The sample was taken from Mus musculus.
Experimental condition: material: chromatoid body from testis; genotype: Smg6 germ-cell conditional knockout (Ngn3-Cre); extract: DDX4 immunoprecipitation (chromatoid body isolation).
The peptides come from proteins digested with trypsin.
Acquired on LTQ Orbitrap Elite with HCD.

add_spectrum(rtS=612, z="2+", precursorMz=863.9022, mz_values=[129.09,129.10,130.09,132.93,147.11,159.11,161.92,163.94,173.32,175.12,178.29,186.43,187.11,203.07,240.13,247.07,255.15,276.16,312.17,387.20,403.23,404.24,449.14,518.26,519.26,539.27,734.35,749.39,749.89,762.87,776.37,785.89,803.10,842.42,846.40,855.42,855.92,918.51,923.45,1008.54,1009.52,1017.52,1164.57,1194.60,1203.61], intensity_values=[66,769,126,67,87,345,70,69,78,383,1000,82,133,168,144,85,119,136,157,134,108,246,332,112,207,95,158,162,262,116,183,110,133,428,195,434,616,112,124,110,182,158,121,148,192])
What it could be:
  SDMDVQKFNEEKEK (strong)
Mods: none | Chemical formula: C72H115N19O28S | Monoisotopic mass: 1725.7880 Da | Precursor mass error: +1.1 ppm | Cleavages seen: 6 of 13 | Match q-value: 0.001 | Order not shown by the fragments: S1-D2, M3-D4, V5-K7, N9-K12
Labelled peaks: 129.10 = y1-H2O; 130.09 = y1-NH3; 147.11 = y1; 203.07 = b2; 276.16 = y2; 449.14 = b4; 762.87 = y12++; 776.37 = y6; 923.45 = y7